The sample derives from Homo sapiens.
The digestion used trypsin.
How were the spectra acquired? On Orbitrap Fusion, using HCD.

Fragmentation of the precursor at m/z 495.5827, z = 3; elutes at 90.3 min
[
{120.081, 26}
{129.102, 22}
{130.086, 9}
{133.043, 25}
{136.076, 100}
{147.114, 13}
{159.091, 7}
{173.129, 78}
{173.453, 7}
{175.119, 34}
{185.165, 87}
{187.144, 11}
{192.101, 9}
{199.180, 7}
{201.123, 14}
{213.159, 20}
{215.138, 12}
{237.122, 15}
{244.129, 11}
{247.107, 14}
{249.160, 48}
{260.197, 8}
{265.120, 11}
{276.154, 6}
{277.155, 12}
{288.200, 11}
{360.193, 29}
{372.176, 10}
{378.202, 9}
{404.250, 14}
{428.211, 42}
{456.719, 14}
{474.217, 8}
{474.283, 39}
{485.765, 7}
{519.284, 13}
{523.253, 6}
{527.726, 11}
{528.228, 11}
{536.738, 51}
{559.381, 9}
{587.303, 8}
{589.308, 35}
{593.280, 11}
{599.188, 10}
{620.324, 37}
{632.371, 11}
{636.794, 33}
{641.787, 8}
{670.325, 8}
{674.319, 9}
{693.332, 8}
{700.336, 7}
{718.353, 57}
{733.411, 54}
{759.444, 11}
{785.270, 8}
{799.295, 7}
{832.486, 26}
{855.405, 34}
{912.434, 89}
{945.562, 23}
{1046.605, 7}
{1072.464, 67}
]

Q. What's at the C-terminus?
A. Arginine, i.e. R.

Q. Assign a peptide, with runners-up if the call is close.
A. VLSLC(cam)GHEDWIR
Estimated probability: 99%
Competing matches: n/a

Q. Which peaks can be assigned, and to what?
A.
175.12 y1
288.20 y2
474.28 y3
589.31 y4
718.35 y5
855.41 y6
428.21 y6^2
912.43 y7
456.72 y7^2
1072.46 y8
536.74 y8^2
593.28 y9^2
636.79 y10^2
693.33 y11^2
213.16 b2
700.34 y5-H2O
527.73 y8-H2O^2
528.23 y8-NH3^2
185.17 a2
173.13 int(LS-CO)
201.12 int(LS)
133.04 imm C(cam)
159.09 imm W
Further peaks fit a co-eluting peptide: YLYTLVITDKEK, 3+, precursor 495.94. Ions: y1 147.11, y2 276.15, b2 277.16, y3 404.25, y5 620.32, y6 733.41, y8 945.56, y9 1046.61